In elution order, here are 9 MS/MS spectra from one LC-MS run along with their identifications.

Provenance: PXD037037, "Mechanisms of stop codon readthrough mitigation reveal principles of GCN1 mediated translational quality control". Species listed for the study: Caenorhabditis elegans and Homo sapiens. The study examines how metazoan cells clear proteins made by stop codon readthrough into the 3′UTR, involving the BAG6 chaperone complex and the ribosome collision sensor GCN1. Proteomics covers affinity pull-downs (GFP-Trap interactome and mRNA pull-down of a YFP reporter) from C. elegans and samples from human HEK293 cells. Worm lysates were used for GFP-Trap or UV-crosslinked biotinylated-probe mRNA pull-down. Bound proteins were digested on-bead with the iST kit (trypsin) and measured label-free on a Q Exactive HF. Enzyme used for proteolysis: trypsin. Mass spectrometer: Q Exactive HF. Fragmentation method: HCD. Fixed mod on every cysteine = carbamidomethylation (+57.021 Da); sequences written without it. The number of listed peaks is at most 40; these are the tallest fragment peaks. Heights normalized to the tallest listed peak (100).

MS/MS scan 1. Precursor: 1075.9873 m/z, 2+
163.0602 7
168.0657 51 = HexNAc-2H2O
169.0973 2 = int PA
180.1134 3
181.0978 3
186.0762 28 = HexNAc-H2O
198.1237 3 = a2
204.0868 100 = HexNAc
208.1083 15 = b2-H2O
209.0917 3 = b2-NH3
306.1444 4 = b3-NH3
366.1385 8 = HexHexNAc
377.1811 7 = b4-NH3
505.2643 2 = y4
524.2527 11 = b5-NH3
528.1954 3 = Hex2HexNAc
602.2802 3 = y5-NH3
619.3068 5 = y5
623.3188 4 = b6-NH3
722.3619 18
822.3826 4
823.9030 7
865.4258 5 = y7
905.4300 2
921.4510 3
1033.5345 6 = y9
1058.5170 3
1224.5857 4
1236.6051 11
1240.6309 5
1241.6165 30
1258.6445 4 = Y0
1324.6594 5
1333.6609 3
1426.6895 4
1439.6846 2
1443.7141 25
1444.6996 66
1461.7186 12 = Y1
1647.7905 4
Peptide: QPPAFVN(+892.32)QTEK (probable)
Monoisotopic mass: 2149.9526 Da
Precursor mass error: +3.5 ppm
Intensity explained: 57%
Source protein: C-type lectin domain-containing protein 87 (clec-87, Q9XVS3)
Order not fixed by the main ion series: Q1-P2, P3-A4, F5-V6, Q8-K11

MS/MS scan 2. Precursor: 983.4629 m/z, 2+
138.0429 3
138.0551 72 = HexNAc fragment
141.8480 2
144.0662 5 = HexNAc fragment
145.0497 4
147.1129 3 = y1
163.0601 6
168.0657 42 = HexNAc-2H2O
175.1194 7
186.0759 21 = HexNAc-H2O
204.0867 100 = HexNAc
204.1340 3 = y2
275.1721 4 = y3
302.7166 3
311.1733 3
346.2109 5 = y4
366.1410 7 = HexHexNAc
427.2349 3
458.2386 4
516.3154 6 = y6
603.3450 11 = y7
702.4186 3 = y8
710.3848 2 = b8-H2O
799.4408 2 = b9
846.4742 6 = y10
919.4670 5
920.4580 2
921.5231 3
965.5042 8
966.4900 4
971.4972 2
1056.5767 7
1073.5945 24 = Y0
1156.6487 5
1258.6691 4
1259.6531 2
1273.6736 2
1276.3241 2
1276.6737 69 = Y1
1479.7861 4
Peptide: LN(+892.32)GSVSGLAAGK (probable)
Monoisotopic mass: 1964.9049 Da
Precursor mass error: +3.2 ppm
Intensity explained: 82%
Source protein: Extracellular superoxide dismutase [Cu-Zn] (sod-4, P34461)
Order not fixed by the main ion series: L1-N2, G3-S4, G7-L8

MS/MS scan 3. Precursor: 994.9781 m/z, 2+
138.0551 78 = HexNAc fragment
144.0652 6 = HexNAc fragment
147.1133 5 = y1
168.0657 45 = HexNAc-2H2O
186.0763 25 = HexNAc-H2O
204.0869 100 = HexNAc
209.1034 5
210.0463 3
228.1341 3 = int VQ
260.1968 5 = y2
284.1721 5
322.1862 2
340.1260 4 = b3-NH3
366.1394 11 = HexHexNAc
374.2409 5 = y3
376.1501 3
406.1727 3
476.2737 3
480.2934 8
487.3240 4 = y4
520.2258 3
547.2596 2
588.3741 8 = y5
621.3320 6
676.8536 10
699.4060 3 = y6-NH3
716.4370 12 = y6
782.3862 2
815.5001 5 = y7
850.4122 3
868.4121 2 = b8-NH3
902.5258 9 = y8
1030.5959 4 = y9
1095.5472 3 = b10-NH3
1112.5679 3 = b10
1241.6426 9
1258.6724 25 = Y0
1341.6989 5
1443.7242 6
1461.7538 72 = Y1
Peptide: NN(+730.26)QSVQTLNIK (probable)
Monoisotopic mass: 1987.9321 Da
Precursor mass error: +4.8 ppm
Intensity explained: 85%
Source protein: LAMP family protein lmp-1 (lmp-1, Q11117)
Order not fixed by the main ion series: none

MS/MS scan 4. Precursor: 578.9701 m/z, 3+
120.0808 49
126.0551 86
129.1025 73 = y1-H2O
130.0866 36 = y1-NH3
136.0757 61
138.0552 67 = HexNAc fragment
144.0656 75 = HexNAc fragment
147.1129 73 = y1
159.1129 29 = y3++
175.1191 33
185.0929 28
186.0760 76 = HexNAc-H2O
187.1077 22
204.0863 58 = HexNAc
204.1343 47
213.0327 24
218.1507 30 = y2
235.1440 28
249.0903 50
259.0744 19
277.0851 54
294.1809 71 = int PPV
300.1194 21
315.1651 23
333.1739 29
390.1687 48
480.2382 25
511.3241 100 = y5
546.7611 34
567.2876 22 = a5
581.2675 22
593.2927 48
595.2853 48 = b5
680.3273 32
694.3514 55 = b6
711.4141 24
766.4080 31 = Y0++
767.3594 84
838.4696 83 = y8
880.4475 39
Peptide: ITNEHVPTEPPVAK + O-linked sugar of composition HexNAc1 (+203.079 Da) (site open) (probable)

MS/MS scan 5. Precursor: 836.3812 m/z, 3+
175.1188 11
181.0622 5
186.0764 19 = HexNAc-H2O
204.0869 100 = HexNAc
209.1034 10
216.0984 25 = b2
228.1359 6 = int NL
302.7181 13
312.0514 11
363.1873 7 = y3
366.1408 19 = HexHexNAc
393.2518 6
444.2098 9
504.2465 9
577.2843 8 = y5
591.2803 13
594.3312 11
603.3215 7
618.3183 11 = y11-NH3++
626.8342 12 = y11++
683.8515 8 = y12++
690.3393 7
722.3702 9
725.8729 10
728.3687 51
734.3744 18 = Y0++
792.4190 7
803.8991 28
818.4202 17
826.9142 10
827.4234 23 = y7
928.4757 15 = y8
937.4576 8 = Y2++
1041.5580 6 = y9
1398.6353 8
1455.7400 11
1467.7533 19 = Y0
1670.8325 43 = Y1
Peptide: TNPNLTLHDVTDK carrying about 1038 Da of N-glycan of unsettled composition, taking the precursor as the M+1 isotope peak (probable)

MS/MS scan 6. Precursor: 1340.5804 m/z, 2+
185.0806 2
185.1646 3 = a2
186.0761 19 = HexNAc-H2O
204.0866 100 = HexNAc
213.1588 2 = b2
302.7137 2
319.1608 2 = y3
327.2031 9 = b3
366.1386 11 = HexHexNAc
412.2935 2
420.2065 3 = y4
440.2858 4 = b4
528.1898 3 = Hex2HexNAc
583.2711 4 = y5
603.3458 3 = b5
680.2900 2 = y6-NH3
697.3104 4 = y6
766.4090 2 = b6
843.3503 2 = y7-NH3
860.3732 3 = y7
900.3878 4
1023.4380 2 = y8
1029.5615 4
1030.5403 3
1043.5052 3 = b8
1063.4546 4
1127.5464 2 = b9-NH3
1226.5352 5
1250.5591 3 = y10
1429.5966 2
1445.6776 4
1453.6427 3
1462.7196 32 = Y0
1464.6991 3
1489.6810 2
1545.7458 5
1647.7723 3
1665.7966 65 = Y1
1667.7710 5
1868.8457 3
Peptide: IVNLYYN(+1216.42)YTGDK isolated at M+1 (probable)
Monoisotopic mass: 2678.1369 Da
Intensity explained: 83%
Source protein: Prolyl carboxy peptidase like protein 5 (pcp-5, P34676)
Order not fixed by the main ion series: I1-V2, G10-K12

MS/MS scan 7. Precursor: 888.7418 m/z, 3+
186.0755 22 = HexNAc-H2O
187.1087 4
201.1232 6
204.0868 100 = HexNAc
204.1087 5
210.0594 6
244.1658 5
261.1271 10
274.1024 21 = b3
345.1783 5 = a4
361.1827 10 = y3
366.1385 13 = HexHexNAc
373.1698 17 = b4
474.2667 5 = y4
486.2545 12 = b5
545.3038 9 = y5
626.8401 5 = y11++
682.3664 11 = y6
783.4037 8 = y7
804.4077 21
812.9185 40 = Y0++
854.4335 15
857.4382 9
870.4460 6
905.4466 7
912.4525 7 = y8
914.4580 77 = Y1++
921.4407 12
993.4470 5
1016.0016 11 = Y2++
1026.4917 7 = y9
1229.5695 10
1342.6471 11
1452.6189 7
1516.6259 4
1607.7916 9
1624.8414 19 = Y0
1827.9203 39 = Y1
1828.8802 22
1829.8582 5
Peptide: SADVLLNETHALADR carrying about 1038 Da of N-glycan of unsettled composition, taking the precursor as the M+1 isotope peak (probable)

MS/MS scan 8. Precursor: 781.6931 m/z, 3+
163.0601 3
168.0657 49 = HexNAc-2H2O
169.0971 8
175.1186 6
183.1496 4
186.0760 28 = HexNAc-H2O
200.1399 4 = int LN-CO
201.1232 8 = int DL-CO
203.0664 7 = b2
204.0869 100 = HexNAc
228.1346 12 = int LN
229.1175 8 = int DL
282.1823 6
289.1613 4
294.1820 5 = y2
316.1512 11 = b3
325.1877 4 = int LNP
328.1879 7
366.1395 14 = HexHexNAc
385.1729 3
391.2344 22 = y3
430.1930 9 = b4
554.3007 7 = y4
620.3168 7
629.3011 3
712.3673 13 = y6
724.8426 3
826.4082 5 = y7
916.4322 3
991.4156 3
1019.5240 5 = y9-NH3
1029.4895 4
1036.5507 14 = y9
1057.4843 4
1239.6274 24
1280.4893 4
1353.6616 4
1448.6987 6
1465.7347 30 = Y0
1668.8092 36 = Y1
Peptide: SDLNPLNGTYPFK, glycosylated (about 876 Da of glycan, composition uncertain), taking the precursor as the M+1 isotope peak (probable)

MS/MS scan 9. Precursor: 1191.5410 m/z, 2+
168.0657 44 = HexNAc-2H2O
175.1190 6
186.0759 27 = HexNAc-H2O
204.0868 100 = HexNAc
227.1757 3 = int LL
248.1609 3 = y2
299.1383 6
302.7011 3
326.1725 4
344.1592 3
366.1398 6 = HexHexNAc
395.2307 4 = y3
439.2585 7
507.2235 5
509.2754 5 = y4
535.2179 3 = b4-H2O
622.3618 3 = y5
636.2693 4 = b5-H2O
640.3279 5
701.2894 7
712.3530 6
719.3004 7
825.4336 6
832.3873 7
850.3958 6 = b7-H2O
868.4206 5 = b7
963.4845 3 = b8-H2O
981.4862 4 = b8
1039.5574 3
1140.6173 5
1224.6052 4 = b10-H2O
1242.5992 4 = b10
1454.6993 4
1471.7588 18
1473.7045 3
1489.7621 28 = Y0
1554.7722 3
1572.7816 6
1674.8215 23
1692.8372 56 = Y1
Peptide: EPYYTTLLN(+892.32)FTK (probable)
Monoisotopic mass: 2381.0673 Da
Precursor mass error: +0.1 ppm
Intensity explained: 69%
Order not fixed by the main ion series: E1-L7, T11-K12